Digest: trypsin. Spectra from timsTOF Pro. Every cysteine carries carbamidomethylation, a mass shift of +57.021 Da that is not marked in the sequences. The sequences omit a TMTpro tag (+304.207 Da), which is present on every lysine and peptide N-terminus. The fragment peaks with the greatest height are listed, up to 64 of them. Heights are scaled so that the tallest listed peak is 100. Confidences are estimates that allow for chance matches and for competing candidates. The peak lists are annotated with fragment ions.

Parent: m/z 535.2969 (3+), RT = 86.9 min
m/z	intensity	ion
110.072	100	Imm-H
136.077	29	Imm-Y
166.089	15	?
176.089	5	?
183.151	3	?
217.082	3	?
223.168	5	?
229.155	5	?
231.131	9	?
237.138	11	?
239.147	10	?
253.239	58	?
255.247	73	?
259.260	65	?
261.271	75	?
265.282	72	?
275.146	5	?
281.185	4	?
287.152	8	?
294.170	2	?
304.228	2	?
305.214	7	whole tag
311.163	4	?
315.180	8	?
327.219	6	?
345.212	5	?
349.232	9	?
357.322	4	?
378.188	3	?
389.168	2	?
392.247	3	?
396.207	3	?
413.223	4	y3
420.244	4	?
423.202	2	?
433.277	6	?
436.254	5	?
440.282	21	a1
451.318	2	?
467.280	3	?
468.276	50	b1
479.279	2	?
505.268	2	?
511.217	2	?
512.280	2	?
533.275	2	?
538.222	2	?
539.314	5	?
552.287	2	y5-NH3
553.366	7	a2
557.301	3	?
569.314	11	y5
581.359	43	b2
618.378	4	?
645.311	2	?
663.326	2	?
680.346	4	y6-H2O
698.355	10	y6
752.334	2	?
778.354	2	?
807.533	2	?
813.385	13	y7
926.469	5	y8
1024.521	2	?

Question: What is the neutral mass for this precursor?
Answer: It is 1602.869 Da, since (m/z − 1.00728) × 3 gives that value.

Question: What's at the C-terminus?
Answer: Arginine, R.

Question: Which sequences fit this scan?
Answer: YLPLDEGVHTR
ID confidence: 99%

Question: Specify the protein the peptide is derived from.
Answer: long-chain-fatty-acid--CoA ligase (H671_1g2648, A0A061IIX3), residues 683 to 693; number of other genes with the same peptide: 2.

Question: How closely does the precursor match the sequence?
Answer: The m/z calculates to 535.2970, so the error is -0.1 ppm.

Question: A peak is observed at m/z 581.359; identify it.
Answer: It is b2 at m/z 581.359: the first 2 residues (YL), charge 1+.